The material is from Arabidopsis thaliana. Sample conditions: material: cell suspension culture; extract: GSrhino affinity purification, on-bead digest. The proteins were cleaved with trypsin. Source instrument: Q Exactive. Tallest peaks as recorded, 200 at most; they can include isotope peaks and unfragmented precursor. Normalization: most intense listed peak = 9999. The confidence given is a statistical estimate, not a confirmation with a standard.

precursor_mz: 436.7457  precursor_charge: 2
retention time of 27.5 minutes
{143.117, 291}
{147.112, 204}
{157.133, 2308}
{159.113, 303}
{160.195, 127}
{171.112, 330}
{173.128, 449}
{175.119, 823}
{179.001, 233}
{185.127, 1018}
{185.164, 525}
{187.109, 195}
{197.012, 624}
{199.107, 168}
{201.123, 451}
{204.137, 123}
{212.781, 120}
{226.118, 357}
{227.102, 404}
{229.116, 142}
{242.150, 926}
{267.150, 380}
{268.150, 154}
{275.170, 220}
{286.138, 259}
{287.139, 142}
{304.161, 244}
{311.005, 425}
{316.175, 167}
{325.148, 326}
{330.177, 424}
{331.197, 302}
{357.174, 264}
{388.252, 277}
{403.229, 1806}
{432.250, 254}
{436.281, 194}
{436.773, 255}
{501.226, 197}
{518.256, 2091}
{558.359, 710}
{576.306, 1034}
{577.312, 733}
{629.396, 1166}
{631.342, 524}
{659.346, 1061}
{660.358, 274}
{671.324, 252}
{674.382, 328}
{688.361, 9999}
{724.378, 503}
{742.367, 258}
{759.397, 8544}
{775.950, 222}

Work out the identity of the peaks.
175.12: y1 +R; 304.16: y2 +E; 403.23: y3 +V; 518.26: y4 +D; 631.34: y5 +L; 316.18: y5++; 688.36: y6 +G; 759.40: y7 +A; 185.13: b2 +IA; 242.15: b3 +G; 501.23: y4-NH3; 742.37: y7-NH3; 157.13: a2; 143.12: int GL-CO; 171.11: int GL; 201.12: int LD-CO; 229.12: int LD; 286.14: int GLD; 357.17: int AGLD

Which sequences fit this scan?
IAGLDVER
Reliability: 99%

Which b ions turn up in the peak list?
b2 and b3.

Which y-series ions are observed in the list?
y1, y2, y3, y4, y5, y6 and y7.

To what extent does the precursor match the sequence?
By calculation the m/z is 436.7454, which means an error of +0.6 ppm.